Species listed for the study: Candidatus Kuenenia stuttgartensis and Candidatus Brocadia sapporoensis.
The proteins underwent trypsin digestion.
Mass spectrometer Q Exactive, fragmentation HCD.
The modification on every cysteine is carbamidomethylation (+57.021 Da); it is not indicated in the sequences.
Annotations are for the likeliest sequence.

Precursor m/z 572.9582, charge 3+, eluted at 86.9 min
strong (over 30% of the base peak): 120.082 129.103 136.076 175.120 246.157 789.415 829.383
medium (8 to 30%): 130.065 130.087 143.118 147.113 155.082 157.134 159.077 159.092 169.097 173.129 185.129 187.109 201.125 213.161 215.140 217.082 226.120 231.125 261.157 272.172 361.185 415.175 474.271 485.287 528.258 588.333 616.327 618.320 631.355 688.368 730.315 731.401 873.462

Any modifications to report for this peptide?
No, there is none to report.

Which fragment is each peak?
Y immonium at 136.076; int. LS-CO at 173.129; y1 at 175.120; int. LS at 201.125; int. VL at 213.161; int. TD at 217.082; y2 at 246.157; y3 at 361.185; b3 at 415.175; y4 at 474.271; b4 at 528.258; y6 at 688.368; b6 at 730.315; y7 at 789.415; b7 at 829.383

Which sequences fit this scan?
* YNHLSDVVTDVLDAR [confident, 99%]

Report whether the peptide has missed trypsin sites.
No, none.

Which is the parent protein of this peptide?
Putative nitric oxide detoxifying norVW flavorubredoxin (norVW, Q1Q1M6, Kuenenia stuttgartiensis), residues 286 to 300.

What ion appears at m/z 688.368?
Ion: y6. m/z: 688.368. Corresponds to the last 6 residues (DVLDAR), charge 1+.